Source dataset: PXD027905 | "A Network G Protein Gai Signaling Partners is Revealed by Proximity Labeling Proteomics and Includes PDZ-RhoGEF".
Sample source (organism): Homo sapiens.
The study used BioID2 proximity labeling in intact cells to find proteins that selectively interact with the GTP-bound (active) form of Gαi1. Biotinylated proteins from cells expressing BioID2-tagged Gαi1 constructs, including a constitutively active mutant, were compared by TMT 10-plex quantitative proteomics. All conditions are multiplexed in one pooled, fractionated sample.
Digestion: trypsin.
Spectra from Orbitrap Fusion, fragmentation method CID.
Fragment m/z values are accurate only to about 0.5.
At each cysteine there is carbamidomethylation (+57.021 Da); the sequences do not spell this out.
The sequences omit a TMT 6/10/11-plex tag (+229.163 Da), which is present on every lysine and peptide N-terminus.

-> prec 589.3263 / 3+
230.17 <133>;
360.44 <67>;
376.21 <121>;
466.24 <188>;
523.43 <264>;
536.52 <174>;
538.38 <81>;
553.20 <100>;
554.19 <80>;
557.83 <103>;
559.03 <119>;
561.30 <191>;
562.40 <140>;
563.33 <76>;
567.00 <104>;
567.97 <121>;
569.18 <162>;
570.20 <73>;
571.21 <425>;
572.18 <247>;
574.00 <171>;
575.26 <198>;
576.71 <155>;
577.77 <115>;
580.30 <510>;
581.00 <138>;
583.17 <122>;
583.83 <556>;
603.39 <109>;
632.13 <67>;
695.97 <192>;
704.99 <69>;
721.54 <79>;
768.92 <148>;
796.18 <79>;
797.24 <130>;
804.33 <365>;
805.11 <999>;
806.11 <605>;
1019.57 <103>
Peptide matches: {"KCPSNCGQK": "99%"}
Modifications: only the fixed ones; Elemental formula: C65[13C]12H131N18[15N]3O21S2; Calculated monoisotopic mass: 1764.9583 Da; Explained intensity: 17%; Bonds covered: 6 of 8; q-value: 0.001; Taxon: Homo sapiens
Ion assignments:
230.17 <133> unknown;
360.44 <67> unknown;
376.21 <121> y1;
466.24 <188> b4++;
523.43 <264> b5++;
536.52 <174> unknown;
538.38 <81> unknown;
553.20 <100> unknown;
554.19 <80> unknown;
557.83 <103> unknown;
559.03 <119> unknown;
561.30 <191> y3;
562.40 <140> unknown;
563.33 <76> unknown;
567.00 <104> unknown;
567.97 <121> unknown;
569.18 <162> unknown;
570.20 <73> unknown;
571.21 <425> unknown;
572.18 <247> unknown;
574.00 <171> unknown;
575.26 <198> unknown;
576.71 <155> unknown;
577.77 <115> unknown;
580.30 <510> unknown;
581.00 <138> unknown;
583.17 <122> unknown;
583.83 <556> unknown;
603.39 <109> b6++;
632.13 <67> b7++;
695.97 <192> b8++;
704.99 <69> unknown;
721.54 <79> y4;
768.92 <148> unknown;
796.18 <79> unknown;
797.24 <130> unknown;
804.33 <365> unknown;
805.11 <999> unknown;
806.11 <605> unknown;
1019.57 <103> y7